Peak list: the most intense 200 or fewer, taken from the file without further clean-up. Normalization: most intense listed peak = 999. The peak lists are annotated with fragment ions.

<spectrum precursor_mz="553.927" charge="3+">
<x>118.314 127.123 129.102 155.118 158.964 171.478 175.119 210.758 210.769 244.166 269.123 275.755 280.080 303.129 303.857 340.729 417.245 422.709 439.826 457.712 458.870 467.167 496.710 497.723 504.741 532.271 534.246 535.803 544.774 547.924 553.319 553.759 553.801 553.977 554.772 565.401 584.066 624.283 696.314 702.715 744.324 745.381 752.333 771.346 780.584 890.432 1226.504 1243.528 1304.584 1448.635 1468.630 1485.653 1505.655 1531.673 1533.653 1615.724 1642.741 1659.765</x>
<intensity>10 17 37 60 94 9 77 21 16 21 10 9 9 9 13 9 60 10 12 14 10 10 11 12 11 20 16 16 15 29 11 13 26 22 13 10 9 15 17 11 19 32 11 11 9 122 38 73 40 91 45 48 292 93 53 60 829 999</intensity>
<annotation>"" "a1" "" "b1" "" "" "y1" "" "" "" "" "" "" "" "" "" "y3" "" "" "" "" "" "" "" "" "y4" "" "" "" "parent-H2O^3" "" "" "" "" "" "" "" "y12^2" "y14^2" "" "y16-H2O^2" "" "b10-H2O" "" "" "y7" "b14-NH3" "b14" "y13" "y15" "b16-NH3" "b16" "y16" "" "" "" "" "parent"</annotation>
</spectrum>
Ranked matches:
1. (+26)-KGGSGGGGGESRDDIER: 90%
Calculated monoisotopic mass: 1658.7608 Da
Bonds covered: 9 of 16
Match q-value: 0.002
Organism: Nitrososphaera viennensis

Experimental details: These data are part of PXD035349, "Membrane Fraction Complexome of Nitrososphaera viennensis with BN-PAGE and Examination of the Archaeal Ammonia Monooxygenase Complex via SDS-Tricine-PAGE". The analysed material came from Nitrososphaera viennensis EN76. Digestion enzyme: trypsin. MS/MS acquired on Q Exactive HF. Peaks come from MaxQuant's processed lists, in which most multiply charged fragments are given as 1+.